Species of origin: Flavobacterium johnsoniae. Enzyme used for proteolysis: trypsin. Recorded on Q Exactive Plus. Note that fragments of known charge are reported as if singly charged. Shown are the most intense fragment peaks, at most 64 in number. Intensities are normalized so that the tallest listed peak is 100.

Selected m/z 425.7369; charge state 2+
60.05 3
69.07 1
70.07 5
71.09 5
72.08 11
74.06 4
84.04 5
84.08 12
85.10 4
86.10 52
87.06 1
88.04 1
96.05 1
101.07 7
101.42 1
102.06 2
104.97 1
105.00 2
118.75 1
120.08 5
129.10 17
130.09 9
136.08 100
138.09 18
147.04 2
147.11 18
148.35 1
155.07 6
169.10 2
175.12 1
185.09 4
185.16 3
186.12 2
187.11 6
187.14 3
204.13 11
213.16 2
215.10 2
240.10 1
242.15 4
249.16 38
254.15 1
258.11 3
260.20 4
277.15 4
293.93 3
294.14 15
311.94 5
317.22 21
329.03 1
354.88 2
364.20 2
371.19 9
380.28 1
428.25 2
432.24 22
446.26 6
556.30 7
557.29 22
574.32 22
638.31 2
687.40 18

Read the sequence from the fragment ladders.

Charge 2+ and m/z 425.7369 put the neutral mass of the precursor at 849.459 Da.

Beginning at water plus a proton (19.018), read the y ions from the C-terminus:
y1 147.11: +128.09 = K
y2 204.13: +57.02 = G
y3 317.22: +113.09 = L/I
y4 446.26: +129.04 = E
y5 574.32: +128.06 = Q
y6 687.40: +113.08 = L/I
From: last y ion; to: whole peptide (MH+); difference: 163.07 = Y

Match = YLQEIGK, mass (calc.) = 849.460 Da. Note that the steps do not separate L from I.

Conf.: 99%
Fragment assignments: 84.04 -> imm E-H2O, 84.08 -> imm K-NH3, 86.10 -> imm L/I, 101.07 -> imm Q, 102.06 -> imm E, 129.10 -> y1-H2O, 130.09 -> y1-NH3, 136.08 -> imm Y, 147.11 -> y1, 186.12 -> y2-H2O, 187.11 -> y2-NH3, 204.13 -> y2, 240.10 -> QE-H2O internal, 242.15 -> LQ internal, 249.16 -> a2, 258.11 -> QE internal, 277.15 -> b2, 317.22 -> y3, 371.19 -> LQE internal, 428.25 -> y4-H2O, 446.26 -> y4, 556.30 -> y5-H2O, 557.29 -> y5-NH3, 574.32 -> y5, 687.40 -> y6